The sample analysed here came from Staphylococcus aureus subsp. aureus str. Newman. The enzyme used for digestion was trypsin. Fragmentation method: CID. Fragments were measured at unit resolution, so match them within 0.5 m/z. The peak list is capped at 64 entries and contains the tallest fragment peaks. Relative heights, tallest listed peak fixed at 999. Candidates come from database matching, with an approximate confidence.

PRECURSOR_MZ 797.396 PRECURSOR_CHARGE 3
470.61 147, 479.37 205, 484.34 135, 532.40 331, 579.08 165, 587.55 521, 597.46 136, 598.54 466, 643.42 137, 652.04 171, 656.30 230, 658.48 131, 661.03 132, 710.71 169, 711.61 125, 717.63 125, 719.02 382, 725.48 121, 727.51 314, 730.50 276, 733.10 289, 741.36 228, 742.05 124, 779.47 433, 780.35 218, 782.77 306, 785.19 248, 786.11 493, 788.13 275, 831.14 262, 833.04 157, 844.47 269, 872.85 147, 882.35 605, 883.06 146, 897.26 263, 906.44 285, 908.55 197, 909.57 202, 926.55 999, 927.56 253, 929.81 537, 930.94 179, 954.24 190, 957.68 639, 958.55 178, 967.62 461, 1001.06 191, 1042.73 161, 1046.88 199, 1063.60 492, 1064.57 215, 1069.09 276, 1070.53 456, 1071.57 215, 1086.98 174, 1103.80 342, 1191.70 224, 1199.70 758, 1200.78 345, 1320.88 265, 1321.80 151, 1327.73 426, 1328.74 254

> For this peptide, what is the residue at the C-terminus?
R (arginine).

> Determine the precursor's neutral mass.
Computed: 2389.166 Da. Method: (m/z − 1.00728) × 3.

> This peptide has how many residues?
It contains 19 residues.

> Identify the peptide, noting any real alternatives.
SR(+10.01)FEAENLIEQHQAENWLR(+10.01) (99%)

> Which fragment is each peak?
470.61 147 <none>, 479.37 205 <b8++>, 484.34 135 <y3+>, 532.40 331 <none>, 579.08 165 <none>, 587.55 521 <none>, 597.46 136 <none>, 598.54 466 <y4+ or b15+++>, 643.42 137 <none>, 652.04 171 <y10-H2O++>, 656.30 230 <none>, 658.48 131 <none>, 661.03 132 <y10++>, 710.71 169 <none>, 711.61 125 <none>, 717.63 125 <y11++>, 719.02 382 <none>, 725.48 121 <none>, 727.51 314 <y5+>, 730.50 276 <b6+>, 733.10 289 <b12++>, 741.36 228 <none>, 742.05 124 <none>, 779.47 433 <none>, 780.35 218 <none>, 782.77 306 <none>, 785.19 248 <none>, 786.11 493 <none>, 788.13 275 <b13-H2O++>, 831.14 262 <y13++>, 833.04 157 <none>, 844.47 269 <b7+>, 872.85 147 <none>, 882.35 605 <none>, 883.06 146 <none>, 897.26 263 <b15++>, 906.44 285 <none>, 908.55 197 <y7-H2O+>, 909.57 202 <y7-NH3+>, 926.55 999 <y7+>, 927.56 253 <y7+ isotope>, 929.81 537 <none>, 930.94 179 <none>, 954.24 190 <b16++>, 957.68 639 <b8+>, 958.55 178 <b8+ isotope>, 967.62 461 <none>, 1001.06 191 <none>, 1042.73 161 <none>, 1046.88 199 <none>, 1063.60 492 <y8+>, 1064.57 215 <y8+ isotope>, 1069.09 276 <y17++>, 1070.53 456 <b9+>, 1071.57 215 <b9+ isotope>, 1086.98 174 <none>, 1103.80 342 <b18++>, 1191.70 224 <y9+>, 1199.70 758 <b10+>, 1200.78 345 <b10+ isotope>, 1320.88 265 <none>, 1321.80 151 <none>, 1327.73 426 <b11+>, 1328.74 254 <b11+ isotope>

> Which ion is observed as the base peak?
It is y7+ at m/z 926.55: the last 7 residues (QAENWLR), charge 1+.

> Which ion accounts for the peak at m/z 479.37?
The m/z 479.37 peak is b8++, meaning the first 8 residues (SRFEAENL), charge 2+.